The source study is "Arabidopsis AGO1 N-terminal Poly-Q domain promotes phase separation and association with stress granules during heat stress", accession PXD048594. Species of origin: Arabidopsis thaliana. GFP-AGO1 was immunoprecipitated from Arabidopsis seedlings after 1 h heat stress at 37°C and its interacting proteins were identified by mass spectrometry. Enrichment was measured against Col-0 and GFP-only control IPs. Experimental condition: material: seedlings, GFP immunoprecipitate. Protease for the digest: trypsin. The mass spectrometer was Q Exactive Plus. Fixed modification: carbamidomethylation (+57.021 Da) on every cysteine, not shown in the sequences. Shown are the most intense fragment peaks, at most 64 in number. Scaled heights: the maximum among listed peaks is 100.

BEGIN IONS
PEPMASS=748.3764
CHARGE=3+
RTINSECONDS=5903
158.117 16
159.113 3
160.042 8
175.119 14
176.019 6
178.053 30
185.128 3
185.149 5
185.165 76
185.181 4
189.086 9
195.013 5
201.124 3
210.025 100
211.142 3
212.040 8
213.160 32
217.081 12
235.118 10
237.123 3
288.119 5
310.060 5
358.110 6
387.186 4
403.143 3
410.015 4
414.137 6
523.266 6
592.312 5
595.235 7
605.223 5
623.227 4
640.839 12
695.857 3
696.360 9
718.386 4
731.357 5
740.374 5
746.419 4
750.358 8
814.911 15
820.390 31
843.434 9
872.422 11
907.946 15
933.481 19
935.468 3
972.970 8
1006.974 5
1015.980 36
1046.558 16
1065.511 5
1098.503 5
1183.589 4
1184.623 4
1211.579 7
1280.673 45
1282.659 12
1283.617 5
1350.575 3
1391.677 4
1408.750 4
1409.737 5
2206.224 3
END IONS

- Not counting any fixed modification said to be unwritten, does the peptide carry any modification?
  No, there is none to report.

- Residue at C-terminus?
  That is arginine (R).

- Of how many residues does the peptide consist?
  Residues: 20.

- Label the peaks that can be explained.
  175.119 -> y(1) +R, 523.266 -> y(4) +QGY, 820.390 -> y(7) +APE, 933.481 -> y(8) +I, 1046.558 -> y(9) +L, 592.312 -> y(10)^2 +H, 1280.673 -> y(11) +P, 640.839 -> y(11)^2, 1408.750 -> y(12) +Q, 814.911 -> y(14)^2 +GY, 872.422 -> y(15)^2 +D, 907.946 -> y(16)^2 +A, 1015.980 -> y(18)^2 +SE, 1065.511 -> y(19)^2 +V, 213.160 -> b(2) +IV, 731.357 -> y(6)-H2O, 695.857 -> y(12)-H2O^2, 696.360 -> y(12)-NH3^2, 1006.974 -> y(18)-H2O^2, 185.165 -> a(2), 185.128 -> IA internal, 189.086 -> SE-CO internal, 217.081 -> SE internal, 235.118 -> PH internal, 288.119 -> SEA internal, 387.186 -> VSEA internal, 403.143 -> SEAD internal

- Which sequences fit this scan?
  IVSEADGYQPHLIAPEQGYR (confidence 0.99)